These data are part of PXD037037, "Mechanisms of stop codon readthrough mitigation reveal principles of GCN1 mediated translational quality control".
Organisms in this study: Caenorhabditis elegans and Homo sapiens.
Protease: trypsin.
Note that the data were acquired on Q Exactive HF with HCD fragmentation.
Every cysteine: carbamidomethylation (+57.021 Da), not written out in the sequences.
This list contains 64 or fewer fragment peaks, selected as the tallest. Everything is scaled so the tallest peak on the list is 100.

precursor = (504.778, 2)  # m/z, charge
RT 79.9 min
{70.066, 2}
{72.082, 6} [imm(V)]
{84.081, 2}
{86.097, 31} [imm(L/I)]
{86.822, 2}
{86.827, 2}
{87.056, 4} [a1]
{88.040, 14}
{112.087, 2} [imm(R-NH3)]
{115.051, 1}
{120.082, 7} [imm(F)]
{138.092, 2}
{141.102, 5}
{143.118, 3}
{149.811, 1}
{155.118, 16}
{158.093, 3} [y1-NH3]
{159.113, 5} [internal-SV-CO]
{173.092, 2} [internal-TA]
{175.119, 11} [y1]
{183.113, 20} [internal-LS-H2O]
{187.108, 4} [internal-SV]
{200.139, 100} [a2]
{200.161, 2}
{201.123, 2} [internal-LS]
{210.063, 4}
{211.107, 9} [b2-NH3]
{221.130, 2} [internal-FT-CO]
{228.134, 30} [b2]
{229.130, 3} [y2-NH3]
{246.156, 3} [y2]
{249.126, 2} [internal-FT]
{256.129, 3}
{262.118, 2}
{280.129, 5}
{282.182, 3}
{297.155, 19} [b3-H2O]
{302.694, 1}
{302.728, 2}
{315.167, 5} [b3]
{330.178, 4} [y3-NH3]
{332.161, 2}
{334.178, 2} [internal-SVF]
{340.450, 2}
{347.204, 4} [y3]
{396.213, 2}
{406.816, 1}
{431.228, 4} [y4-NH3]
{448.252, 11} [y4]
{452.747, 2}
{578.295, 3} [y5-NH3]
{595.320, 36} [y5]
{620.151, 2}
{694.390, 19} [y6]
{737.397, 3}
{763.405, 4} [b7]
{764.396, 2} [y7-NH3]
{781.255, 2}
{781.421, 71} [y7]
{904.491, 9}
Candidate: NLSVFTTAR, 0.99
Modified residues: none | Calculated monoisotopic mass: 1007.5400 Da | Bonds covered: 7 of 8 | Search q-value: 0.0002 | Protein match: Large ribosomal subunit protein eL20 (rpl-18A, O44480) | Residues: 166-174 | Protein's organism: Caenorhabditis elegans | Precursor neutral mass: 1007.541 Da | Residues the ladder does not order: N1-L2